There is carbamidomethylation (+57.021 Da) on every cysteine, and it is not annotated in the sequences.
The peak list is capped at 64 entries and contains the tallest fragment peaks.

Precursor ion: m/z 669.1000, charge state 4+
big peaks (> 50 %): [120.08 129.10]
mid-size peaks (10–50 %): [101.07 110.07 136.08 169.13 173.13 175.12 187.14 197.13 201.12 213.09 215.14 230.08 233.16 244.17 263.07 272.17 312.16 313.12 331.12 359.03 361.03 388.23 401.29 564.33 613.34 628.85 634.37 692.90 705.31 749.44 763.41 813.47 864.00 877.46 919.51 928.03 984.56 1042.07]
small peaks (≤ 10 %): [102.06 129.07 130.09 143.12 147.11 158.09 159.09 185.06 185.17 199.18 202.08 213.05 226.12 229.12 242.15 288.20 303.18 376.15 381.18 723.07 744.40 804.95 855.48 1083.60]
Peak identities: 175.12 y1 +R, 288.20 y2 +L, 401.29 y3 +L, 564.33 y9^2+, 628.85 y10^2+ +E, 692.90 y11^2+ +K, 749.44 y12^2+ +L, 813.47 y13^2+ +Q, 864.00 y14^2+ +T, 928.03 y15^2+ +Q, 984.56 y16^2+ +L, 1042.07 y17^2+ +D, 230.08 b2 +DN, 331.12 b3 +T, 158.09 y1-NH3, 804.95 y13-NH3^2+, 855.48 y14-NH3^2+, 919.51 y15-NH3^2+, 213.05 b2-NH3, 313.12 b3-H2O, 202.08 a2, 376.15 int IM[Oxidation]D, 101.07 Imm-Q, 102.06 Imm-E
Hits:
1) DNTIM[Oxidation]DLQTQLKEVLRENDLLR [99%]
Elemental formula: C112H193N33O40S
Calculated monoisotopic mass: 2672.3803 Da
Error: -3.5 ppm
Share of listed intensity explained: 38%
Bonds covered: 14 of 21
Protein match: ELKS/Rab6-interacting/CAST family member 1 (ERC1, Q8IUD2)
Residues: 148-169
Precursor neutral mass: 2672.371 Da
Stretches of unproven order: D1-N2, I4-M5, V14-D19

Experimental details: The sample under study is from Homo sapiens. Experimental condition: material: fibroblast cells; treatment: interleukin 1-beta; extract: nuclear protein fraction; method: data-dependent LC-MS/MS, Q Exactive, label-free. Peptides were produced with trypsin as the protease. Frag. method: HCD.